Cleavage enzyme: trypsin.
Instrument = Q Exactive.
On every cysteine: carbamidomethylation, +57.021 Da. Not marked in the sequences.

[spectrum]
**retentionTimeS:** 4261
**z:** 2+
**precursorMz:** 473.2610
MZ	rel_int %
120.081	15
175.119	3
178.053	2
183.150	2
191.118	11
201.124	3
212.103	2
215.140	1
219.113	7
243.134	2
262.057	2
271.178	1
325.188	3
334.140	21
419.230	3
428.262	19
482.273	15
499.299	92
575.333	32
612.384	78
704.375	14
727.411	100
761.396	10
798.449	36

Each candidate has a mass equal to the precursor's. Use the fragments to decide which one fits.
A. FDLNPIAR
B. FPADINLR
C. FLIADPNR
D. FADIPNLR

Selected: D, FADIPNLR. Matched b and y ions by option: 2 for A, 2 for B, 2 for C and 7 for D.

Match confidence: near certain, 99%
What each peak is:
175.119 → y1
499.299 → y4
612.384 → y5
727.411 → y6
798.449 → y7
219.113 → b2
334.140 → b3
271.178 → y2-17
482.273 → y4-17
191.118 → a2
212.103 → int. PN
325.188 → int. IPN
120.081 → imm. F